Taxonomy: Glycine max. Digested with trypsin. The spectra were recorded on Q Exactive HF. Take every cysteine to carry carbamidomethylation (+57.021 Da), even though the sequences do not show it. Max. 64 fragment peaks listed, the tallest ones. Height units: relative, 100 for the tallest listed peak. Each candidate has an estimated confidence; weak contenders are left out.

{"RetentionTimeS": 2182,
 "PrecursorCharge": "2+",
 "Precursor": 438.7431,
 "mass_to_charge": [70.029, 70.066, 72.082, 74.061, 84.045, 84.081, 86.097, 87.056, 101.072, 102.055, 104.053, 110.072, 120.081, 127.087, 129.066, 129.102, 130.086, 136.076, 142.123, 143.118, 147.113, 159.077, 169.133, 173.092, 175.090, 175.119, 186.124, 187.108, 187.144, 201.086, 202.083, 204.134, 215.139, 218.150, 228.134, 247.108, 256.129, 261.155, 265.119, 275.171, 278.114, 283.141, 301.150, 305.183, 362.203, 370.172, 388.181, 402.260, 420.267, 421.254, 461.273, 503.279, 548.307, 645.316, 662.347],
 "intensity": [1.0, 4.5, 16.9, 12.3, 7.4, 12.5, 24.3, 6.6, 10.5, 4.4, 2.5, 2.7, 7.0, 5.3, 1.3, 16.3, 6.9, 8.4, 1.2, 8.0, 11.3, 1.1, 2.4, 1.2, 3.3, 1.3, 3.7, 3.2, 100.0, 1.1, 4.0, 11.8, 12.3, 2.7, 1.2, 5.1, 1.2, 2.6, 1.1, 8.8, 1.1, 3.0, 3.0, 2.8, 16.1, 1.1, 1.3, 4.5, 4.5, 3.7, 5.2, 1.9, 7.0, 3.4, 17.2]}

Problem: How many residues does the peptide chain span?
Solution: 9 residues long.

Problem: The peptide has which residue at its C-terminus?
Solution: Lysine (K).

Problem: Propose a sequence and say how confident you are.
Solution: TLNSVSAGK
Estimated probability: 99%

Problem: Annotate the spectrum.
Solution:
187.144	a2
86.097	Imm-L/I
662.347	y7
72.082	Imm-V
129.102	y1-H2O
362.203	y4
84.081	Imm-K-NH3
74.061	a1
215.139	b2
204.134	y2
147.113	y1
101.072	AG-CO internal
275.171	y3
548.307	y6
130.086	y1-NH3
87.056	Imm-N
461.273	y5
202.083	NS internal
186.124	y2-H2O
645.316	y7-NH3
187.108	y2-NH3
301.150	NSV internal
283.141	NSV-H2O internal
129.066	AG internal
388.181	NSVS internal
173.092	y4-NH3++
228.134	LN internal
159.077	SA internal

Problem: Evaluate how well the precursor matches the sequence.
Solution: The error is +0.5 ppm relative to the theoretical m/z of 438.7429.

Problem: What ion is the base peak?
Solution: m/z 187.144 = a2; the first 2 residues (TL), charge 1+, minus CO.